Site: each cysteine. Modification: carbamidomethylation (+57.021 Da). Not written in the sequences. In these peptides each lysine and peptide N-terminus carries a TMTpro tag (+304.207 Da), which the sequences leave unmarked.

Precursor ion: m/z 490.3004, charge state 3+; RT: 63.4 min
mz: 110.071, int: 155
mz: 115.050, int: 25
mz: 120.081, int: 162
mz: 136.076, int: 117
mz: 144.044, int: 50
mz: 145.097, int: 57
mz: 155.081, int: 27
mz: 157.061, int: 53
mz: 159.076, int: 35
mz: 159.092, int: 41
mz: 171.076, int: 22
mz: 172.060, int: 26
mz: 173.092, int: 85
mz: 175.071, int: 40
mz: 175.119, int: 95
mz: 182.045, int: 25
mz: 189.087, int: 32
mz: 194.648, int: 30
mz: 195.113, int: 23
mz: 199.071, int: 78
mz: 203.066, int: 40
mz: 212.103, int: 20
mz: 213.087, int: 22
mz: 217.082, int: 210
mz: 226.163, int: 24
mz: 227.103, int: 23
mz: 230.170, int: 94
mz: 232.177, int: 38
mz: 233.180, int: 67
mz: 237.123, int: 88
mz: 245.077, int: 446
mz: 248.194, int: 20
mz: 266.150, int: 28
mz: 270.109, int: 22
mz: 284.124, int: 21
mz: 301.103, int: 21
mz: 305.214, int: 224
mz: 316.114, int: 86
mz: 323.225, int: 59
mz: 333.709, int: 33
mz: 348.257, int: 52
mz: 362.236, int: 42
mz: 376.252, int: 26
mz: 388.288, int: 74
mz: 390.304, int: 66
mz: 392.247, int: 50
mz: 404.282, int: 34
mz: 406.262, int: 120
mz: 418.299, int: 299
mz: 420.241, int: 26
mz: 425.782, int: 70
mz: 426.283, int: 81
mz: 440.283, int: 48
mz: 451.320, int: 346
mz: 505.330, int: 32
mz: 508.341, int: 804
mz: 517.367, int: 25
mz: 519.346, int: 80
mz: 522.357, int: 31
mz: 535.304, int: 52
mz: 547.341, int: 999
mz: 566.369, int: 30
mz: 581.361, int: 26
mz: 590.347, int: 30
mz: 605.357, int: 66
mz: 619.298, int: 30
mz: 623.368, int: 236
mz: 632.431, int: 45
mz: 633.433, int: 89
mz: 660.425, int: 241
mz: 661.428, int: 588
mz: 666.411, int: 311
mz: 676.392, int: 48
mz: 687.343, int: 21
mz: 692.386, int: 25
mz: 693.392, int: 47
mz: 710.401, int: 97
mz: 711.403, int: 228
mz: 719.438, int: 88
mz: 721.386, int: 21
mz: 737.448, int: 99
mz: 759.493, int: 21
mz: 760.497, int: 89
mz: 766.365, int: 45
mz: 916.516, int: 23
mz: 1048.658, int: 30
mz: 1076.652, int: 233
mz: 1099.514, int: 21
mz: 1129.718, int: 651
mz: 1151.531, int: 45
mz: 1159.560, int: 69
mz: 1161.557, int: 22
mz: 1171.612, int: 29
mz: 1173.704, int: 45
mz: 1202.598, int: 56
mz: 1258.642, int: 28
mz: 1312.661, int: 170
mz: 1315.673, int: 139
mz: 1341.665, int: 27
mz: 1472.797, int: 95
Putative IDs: {"LEIVSDGK": "confident, 99%"}
Modified residues: only the fixed ones; Formula: C53[13C]14H115N11[15N]4O20; Theoretical neutral mass: 1467.8794 Da; Precursor error: -0.0 ppm; Share of listed intensity explained: 35%; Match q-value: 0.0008; Protein's organism: Rattus norvegicus; Order not fixed by the main ion series: none
Fragment matches:
ion	m/z
y1	451.320
y1^2+	226.163
y2	508.341
y3	623.368
y4	710.401
b1	418.299
b2	547.341
b3	660.425
b4	759.493
y3-H2O	605.357
y4-H2O	692.386
a1	390.304
a2	519.346
a3	632.431
intact tag	305.214

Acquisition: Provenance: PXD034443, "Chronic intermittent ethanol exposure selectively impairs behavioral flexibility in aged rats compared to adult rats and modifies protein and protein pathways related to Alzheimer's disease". This one is from Rattus norvegicus. Sample details: material: hippocampus; time: aged (70 weeks old at start); tmt mix: ethanol gavage and water gavage rats; fraction: 4. Digestion protease: trypsin. Analysis was carried out on Q Exactive HF.